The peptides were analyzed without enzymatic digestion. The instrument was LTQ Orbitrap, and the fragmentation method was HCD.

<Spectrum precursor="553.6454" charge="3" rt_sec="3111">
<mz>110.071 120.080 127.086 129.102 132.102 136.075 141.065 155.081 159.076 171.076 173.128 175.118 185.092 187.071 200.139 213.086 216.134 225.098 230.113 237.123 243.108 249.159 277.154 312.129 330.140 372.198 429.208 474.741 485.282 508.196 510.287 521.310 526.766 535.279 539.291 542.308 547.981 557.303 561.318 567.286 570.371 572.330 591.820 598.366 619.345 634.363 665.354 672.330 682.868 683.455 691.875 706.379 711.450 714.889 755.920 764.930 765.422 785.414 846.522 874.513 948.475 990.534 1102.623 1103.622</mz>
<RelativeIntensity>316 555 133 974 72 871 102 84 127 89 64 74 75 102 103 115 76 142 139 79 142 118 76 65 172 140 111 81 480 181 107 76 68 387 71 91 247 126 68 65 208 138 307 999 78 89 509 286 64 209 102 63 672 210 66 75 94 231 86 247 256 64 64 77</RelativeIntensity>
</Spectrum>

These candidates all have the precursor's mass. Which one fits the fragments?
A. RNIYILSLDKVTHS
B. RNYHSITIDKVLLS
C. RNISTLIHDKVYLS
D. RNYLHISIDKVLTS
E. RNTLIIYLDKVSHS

Choice E (RNTLIIYLDKVSHS). The b and y ions that match come to 1 for A, 0 for B, 0 for C, 0 for D and 14 for E.

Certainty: 99%
Peak annotations: 110.07 [imm. H] | 136.08 [imm. Y] | 225.10 [y(2)-H2O] | 243.11 [y(2)] | 249.16 [internal-IY-CO] | 277.15 [internal-IY] | 312.13 [y(3)-H2O] | 330.14 [y(3)] | 372.20 [b(3)] | 429.21 [y(4)] | 474.74 [y(8)²⁺] | 485.28 [b(4)] | 539.29 [y(5)-H2O] | 557.30 [y(5)] | 570.37 [a(5)] | 598.37 [b(5)] | 672.33 [y(6)] | 683.46 [a(6)] | 711.45 [b(6)] | 785.41 [y(7)] | 846.52 [a(7)] | 874.51 [b(7)] | 948.48 [y(8)] | 1102.62 [b(9)] | 1103.62 [b(9)+i]